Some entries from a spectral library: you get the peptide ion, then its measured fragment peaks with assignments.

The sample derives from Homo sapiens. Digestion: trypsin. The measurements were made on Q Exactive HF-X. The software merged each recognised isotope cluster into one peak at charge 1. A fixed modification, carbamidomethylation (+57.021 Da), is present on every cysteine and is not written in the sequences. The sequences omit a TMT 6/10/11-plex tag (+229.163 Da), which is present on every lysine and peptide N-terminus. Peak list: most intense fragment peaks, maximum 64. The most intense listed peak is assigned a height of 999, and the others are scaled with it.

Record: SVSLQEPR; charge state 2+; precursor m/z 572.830
272.1726  999 [y2]
1144.6549  629 [p]
230.1709  603 [tag ion]
255.1459  338 [y2-NH3]
175.1195  302 [y1]
503.3041  286 [b3]
744.4476  258 [b5]
987.5256  247
616.3884  200 [b4]
873.4908  183 [b6]
317.2030  147 [b1]
990.5334  147
110.0715  142
345.1980  137
989.5370  115
416.2719  111 [b2]
158.0929  95 [y1-NH3]
376.2769  92
688.4211  79
140.0822  68
716.4526  68 [a5]
915.4900  68
588.3932  66 [a4]
485.2939  64 [b3-H2O]
845.4957  64 [a6]
101.0712  63 [Imm-Q]
112.0872  62 [Imm-R-NH3]
633.4149  61
849.5247  61
729.3909  58 [y6]
115.0869  58
188.1602  56
388.2764  53 [a2]
598.3776  53 [b4-H2O]
289.2082  52 [a1]
173.1502  51
828.4603  49 [y7]
248.1814  48
186.1534  48
458.2826  47
986.5276  45
430.2868  43
102.0551  42 [Imm-E]
212.1399  40
366.1781  38
176.1602  34
254.1619  34 [y2-H2O]
214.3315  34
972.5173  31
520.3303  31
116.0708  30
273.2130  27
343.2095  27
258.1093  26 [internal-QE]
175.1568  26
475.3098  22 [a3]
157.1088  21 [y1-H2O]
683.3953  20
559.4352  20
563.8270  20 [p-H2O^2+]
313.2444  20
801.5057  20
214.3416  19
685.4999  19
Confidence: 99%

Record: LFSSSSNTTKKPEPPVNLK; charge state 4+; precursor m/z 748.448
2990.7852  999 [p]
230.1710  822 [tag ion]
2095.2075  707 [b13]
896.5798  655 [y6]
2833.6646  423
2067.2122  292 [a13]
1869.1089  261 [b11]
376.2768  242 [y1]
2836.6804  216
799.5261  185 [y5]
1939.0856  185
343.2553  171 [b1]
1496.0161  171
603.4047  169 [y3]
2973.7700  164
2192.2612  161 [b14]
1712.9883  152
1122.6766  124 [y8]
2816.6445  123
1841.1154  104 [a11]
315.2603  97 [a1]
489.3610  83 [y2]
2648.5339  82 [y18]
120.0811  81 [Imm-F]
110.0715  72
1339.2740  72
1511.8530  70 [b10]
739.4558  67
490.3239  66 [b2]
1527.8723  58
2502.4307  57 [b17]
447.3141  57
1911.0912  55
2761.6365  54
173.1501  51
248.1816  47
136.0761  46
1287.7350  44
2148.2722  44
175.1195  43
702.4732  42 [y4]
176.1601  41
1341.7717  41
188.1602  40
2051.1938  39
313.2444  36
158.1366  34
155.1264  33
1684.9926  33
408.2256  33 [internal-PPVN]
2078.2002  32
1429.8893  32
186.1535  32
2501.4573  31 [y17]
2946.7610  31
169.1341  30
156.1237  30
952.4965  30 [b7]
463.3091  29
577.3561  29 [b3]
733.4902  29
1752.9596  28
2791.6443  28
102.0552  27 [Imm-E]
Confidence: 99%

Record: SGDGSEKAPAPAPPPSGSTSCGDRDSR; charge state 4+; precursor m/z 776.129
3101.4927  999 [p]
3101.6768  923
262.1520  649 [y2]
1358.7356  636 [b10]
1526.8267  590 [b12]
1190.6451  436 [b8]
1575.6863  396 [y15]
230.1710  292 [tag ion]
1119.6075  287 [b7]
2944.5688  269
2840.3567  245 [b25]
2947.5654  219
1330.7405  207 [a10]
1162.6501  201 [a8]
1498.8317  165 [a12]
1478.6316  160 [y14]
489.2520  155 [b3]
1911.8669  152 [y19]
175.1195  152 [y1]
246.1568  145
1744.7795  145
2630.4326  144
533.2808  143 [y4]
1461.6061  130 [y14-NH3]
1558.6670  129 [y15-NH3]
2946.3535  108
1314.5415  106
1971.1907  106
2856.5271  88
169.0976  87 [internal-AP]
1287.6992  86 [b9]
289.1626  79
1381.5784  77 [y13]
3084.6697  76
110.0715  70
472.2527  68
2929.5491  66
2101.2422  63
1455.7909  55 [b11]
2345.2041  52
141.1027  47 [internal-AP-CO]
272.1360  44 [internal-DR]
1364.5544  43 [y13-NH3]
2927.3523  39
1091.6125  38 [a7]
1482.6328  34
1646.7219  33 [y16]
767.8674  32
2613.2593  32 [y24]
1542.7458  32
2501.3867  31
266.1509  31 [internal-PAP]
765.6691  29
337.1875  29 [internal-APAP]
3002.6704  28
1043.4116  28
701.9322  28
2872.5193  26
429.3031  26 [internal-KA]
455.2260  26
1623.8778  26 [b13]
377.1786  26 [y3]
1300.8025  25
1411.7970  25
Confidence: 99%

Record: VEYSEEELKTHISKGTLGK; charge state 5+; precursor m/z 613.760
1148.7435  999 [y7]
1261.8280  695 [y8]
230.1709  548 [tag ion]
110.0715  356 [Imm-H]
458.2824  349 [b2]
1839.8702  310
1565.8503  305 [b9]
102.0551  284 [Imm-E]
2099.3235  283 [y13]
1666.8997  245 [b10]
837.4216  244 [b5]
621.3466  230 [b3]
708.3782  209 [b4]
433.2983  204 [y2]
2228.3647  192 [y14]
1857.1938  186 [y11]
136.0760  185 [Imm-Y]
1970.2773  184 [y12]
2908.6545  174
1648.8893  169 [b10-H2O]
1499.9358  151 [y10]
690.3681  144 [b4-H2O]
966.4645  136 [b6]
1095.5082  131 [b7]
704.4525  119 [y5]
1061.7104  118 [y6]
2452.6277  113
699.9474  113 [y9^2+]
329.2394  111 [b1]
1803.9563  107 [b11]
1775.9633  103 [a11]
546.3826  95 [y3]
1622.8708  83
2444.4370  77 [y16]
1104.7025  74
2357.4092  73 [y15]
1777.0544  68
386.2612  64
1638.9054  62 [a10]
991.6175  62
376.2767  59 [y1]
1813.1573  58
2892.6482  57
994.6266  56
301.2444  53 [a1]
1943.1962  52
2737.5420  50
259.0933  48 [internal-EE]
214.0464  46
809.4270  44 [a5]
330.2710  43
610.3601  42 [p-NH3^5+]
600.3943  42 [internal-ELK]
819.4098  41 [b5-H2O]
1757.9539  40
769.4260  40
1107.7102  39
471.3505  38 [internal-LK]
1700.0695  38
313.2446  38
2074.2454  37
2607.5015  36 [y17]
2210.3567  35 [y14-H2O]
175.1195  34
Confidence: 99%